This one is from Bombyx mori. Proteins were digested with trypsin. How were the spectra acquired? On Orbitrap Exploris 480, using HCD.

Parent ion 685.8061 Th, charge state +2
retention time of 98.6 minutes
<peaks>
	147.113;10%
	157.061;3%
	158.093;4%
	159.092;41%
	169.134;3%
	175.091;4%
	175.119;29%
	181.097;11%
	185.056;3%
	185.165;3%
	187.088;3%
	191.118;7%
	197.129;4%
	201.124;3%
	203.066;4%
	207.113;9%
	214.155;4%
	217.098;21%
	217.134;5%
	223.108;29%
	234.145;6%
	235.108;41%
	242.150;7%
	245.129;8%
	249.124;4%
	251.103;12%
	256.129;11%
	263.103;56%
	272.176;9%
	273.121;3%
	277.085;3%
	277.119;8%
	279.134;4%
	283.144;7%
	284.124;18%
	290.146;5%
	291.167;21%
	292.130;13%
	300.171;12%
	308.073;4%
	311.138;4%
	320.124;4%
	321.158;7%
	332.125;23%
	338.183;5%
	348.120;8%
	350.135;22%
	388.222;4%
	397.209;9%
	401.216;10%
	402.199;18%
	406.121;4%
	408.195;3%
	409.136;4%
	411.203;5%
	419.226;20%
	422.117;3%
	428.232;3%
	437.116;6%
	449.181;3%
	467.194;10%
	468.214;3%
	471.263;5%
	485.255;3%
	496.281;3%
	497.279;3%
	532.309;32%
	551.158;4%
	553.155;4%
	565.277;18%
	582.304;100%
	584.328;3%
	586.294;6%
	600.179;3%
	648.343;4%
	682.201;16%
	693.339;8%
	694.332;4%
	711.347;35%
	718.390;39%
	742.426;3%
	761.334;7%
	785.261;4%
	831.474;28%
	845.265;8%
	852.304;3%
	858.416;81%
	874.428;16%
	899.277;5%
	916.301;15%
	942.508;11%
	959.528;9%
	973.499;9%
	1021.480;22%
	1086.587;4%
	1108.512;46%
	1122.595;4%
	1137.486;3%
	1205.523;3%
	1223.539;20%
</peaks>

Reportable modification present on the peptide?
No modifications to list.

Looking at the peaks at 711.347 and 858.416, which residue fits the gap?
The peaks are 147.069 apart, matching phenylalanine (F) with residue mass 147.068.

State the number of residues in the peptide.
It has 10 residues.

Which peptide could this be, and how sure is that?
FDSYFEPFYR (confidence 0.99)

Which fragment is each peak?
158.093 -> y1-NH3, 175.119 -> y1, 185.056 -> int(DS-H2O), 203.066 -> int(DS), 217.134 -> int(PF-CO), 223.108 -> int(SY-CO), 235.108 -> a2, 245.129 -> int(PF), 249.124 -> int(FE-CO), 251.103 -> int(SY), 263.103 -> b2, 277.119 -> int(FE), 283.144 -> int(YF-CO), 311.138 -> int(YF), 321.158 -> y2-NH3, 332.125 -> b3-H2O, 338.183 -> y2, 350.135 -> b3, 408.195 -> int(PFY), 485.255 -> y3, 565.277 -> y4-NH3, 582.304 -> y4, 693.339 -> y5-H2O, 711.347 -> y5, 858.416 -> y6, 1021.480 -> y7, 1108.512 -> y8, 1205.523 -> y9-H2O, 1223.539 -> y9

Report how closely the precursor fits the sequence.
Theory gives m/z 685.8062; the error is then -0.2 ppm.

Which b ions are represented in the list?
b2 and b3.

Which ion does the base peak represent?
Ion y4 is the peak at m/z 582.304: the last 4 residues (PFYR), charge 1+.

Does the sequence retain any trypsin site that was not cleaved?
None present.